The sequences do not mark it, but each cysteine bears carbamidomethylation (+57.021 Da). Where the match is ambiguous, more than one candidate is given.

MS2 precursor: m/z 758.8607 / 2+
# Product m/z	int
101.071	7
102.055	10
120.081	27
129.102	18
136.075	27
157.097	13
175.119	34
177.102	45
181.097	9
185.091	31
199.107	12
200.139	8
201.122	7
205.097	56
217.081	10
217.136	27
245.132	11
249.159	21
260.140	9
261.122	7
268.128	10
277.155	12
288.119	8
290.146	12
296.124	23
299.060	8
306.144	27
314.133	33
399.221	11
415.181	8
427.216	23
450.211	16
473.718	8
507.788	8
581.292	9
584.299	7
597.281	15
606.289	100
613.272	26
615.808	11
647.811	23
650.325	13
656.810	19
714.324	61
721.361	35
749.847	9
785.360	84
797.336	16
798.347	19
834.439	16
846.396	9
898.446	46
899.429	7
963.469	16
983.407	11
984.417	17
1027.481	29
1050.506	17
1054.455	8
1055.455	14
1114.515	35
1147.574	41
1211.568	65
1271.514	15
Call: GFTPSELATYM[Oxidation]QR
Conf.: 99%
Modified residues: oxidation on M11 | Mass error: +2.7 ppm | Intensity explained: 74% | Organism: Marchantia polymorpha | Order taken from the database: G1-F2, M11-Q12
Peak identities:
ion	m/z
imm. Q	101.071
imm. E	102.055
imm. F	120.081
imm. Y	136.075
internal PS-28	157.097
y1	175.119
a2	177.102
internal TP-18	181.097
internal PS	185.091
internal TP	199.107
b2	205.097
internal SE	217.081
internal PSE-18	296.124
b3	306.144
internal PSE	314.133
internal TPSE	415.181
internal PSEL	427.216
y3	450.211
y10-18(2+)	597.281
y10(2+)	606.289
y4	613.272
y11-18(2+)	647.811
y5-64	650.325
y11(2+)	656.810
y5	714.324
y6-64	721.361
p-18(2+)	749.847
y6	785.360
y7-64	834.439
y7	898.446
y8	1027.481
y9	1114.515
y10-64	1147.574
y10	1211.568

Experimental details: This sample is of Marchantia polymorpha origin. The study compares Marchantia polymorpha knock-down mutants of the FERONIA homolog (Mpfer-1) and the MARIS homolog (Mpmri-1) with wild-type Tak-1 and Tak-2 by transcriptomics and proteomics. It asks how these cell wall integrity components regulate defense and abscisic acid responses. Sample details: run type: fraction series; material: thallus with rhizoids; pooled conditions: Tak-1, Tak-2, Mpfer-1, Mpmri-1; extract: strong cation exchange fractionation; fraction: SCX fraction 7. The peptides come from proteins digested with trypsin. Fragmentation by HCD; spectra measured on Q Exactive Plus.